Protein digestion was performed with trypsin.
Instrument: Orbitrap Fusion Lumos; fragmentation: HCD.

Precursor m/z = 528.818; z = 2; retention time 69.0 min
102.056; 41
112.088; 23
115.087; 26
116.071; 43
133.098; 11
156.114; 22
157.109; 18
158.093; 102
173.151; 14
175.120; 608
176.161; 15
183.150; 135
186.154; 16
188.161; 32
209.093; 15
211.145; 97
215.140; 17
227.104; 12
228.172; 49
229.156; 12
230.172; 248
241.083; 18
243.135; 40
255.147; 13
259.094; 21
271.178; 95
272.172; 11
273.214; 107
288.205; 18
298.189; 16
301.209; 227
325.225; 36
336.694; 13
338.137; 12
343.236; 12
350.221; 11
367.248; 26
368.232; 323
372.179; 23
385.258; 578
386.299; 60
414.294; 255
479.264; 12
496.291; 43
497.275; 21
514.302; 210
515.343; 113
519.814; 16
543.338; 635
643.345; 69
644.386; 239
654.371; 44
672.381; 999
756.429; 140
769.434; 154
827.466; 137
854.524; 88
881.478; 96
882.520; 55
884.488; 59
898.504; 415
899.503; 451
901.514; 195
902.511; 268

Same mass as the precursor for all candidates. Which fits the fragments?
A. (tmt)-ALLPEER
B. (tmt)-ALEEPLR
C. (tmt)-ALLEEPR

B, i.e. (tmt)-ALEEPLR.

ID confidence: 0.99
Peak annotations:
  102.056 imm(E)
  112.088 imm(R-NH3)
  157.109 y1-H2O
  158.093 y1-NH3
  175.120 y1
  183.150 int. PL-CO
  209.093 int. EP-H2O
  211.145 int. PL
  215.140 int. LE-CO
  227.104 int. EP
  230.172 cleaved tag
  241.083 int. EE-H2O
  243.135 int. LE
  259.094 int. EE
  271.178 y2-NH3
  273.214 a1
  288.205 y2
  301.209 b1
  367.248 y3-H2O
  368.232 y3-NH3
  372.179 int. LEE
  385.258 y3
  386.299 a2
  414.294 b2
  496.291 y4-H2O
  497.275 y4-NH3
  514.302 y4
  515.343 a3
  519.814 precursor-H2O^2+
  543.338 b3
  643.345 y5
  644.386 a4
  654.371 b4-H2O
  672.381 b4
  756.429 y6
  769.434 b5
  854.524 a6
  882.520 b6